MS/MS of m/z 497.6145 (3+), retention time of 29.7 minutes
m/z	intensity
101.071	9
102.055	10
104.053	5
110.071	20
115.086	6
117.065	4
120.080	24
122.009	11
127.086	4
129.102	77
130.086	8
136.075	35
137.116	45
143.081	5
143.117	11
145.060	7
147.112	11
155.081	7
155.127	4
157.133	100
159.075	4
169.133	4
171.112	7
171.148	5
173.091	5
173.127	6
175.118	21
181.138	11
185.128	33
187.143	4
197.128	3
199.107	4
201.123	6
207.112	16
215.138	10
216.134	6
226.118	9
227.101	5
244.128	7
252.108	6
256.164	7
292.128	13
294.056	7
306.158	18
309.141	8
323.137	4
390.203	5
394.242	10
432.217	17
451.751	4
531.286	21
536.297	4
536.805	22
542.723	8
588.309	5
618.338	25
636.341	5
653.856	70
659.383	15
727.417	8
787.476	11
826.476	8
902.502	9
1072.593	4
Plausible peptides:
1) AIAYGLDKKVGAER - 99%
Modifications: none
Theoretical neutral mass: 1489.8253 Da
Taxon: Homo sapiens
Ions assigned:
175.12 → y(1)+
432.22 → y(4)+
531.29 → y(5)+
659.38 → y(6)+
787.48 → y(7)+
394.24 → y(7)++
902.50 → y(8)+
451.75 → y(8)++
536.81 → y(10)++
618.34 → y(11)++
653.86 → y(12)++
185.13 → b(2)+
256.16 → b(3)+
157.13 → a(2)+
143.12 → internal-GL-CO
171.11 → internal-GL
216.13 → internal-DK-CO
244.13 → internal-DK
292.13 → internal-AYG
102.06 → imm E
136.08 → imm Y

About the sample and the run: This one is from Homo sapiens. Ions fragmented via HCD.